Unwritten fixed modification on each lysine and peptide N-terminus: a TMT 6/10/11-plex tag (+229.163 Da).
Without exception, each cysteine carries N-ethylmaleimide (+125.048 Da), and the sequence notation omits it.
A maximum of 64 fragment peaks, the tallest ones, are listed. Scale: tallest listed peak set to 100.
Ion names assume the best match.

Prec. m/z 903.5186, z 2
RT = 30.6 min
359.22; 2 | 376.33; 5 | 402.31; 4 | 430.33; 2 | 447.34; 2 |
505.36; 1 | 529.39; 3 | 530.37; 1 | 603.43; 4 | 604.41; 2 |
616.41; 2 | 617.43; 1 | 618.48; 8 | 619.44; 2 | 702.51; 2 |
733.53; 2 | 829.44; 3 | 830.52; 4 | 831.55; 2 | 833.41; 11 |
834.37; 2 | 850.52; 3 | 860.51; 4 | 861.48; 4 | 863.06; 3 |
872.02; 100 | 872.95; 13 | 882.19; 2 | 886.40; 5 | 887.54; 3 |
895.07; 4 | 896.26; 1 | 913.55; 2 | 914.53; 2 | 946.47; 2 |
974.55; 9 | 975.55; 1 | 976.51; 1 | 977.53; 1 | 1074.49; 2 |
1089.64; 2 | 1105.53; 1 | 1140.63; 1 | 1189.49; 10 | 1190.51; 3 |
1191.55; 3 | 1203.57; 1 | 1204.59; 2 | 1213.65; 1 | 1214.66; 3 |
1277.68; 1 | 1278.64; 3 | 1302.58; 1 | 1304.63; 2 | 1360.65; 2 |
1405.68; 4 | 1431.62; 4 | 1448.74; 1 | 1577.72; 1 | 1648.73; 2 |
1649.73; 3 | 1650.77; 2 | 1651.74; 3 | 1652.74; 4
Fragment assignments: 376.33 -> y1 | 447.34 -> y2 | 603.43 -> y4 | 830.52 -> y7 | 829.44 -> b7 | 402.31 -> a2 | 604.41 -> y4 iso1 | 831.55 -> y7 iso1
ID: EAVSGGVM[Oxidation]GAVGVAK (90%)
Mods: oxidation on M8
Molecular formula: C72[13C]8H138N18[15N]2O24S
Precursor error: +5.7 ppm
Intensity explained: 8%
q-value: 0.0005
Measured neutral mass: 1805.023 Da
Stretches of unproven order: E1-V7, G9-V11, G12-V13

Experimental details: Organism of origin: Mus musculus. The peptides come from proteins digested with trypsin. Fragmentation: CID; instrument: LTQ Orbitrap Velos. Expect fragment mass errors of up to 0.5 m/z.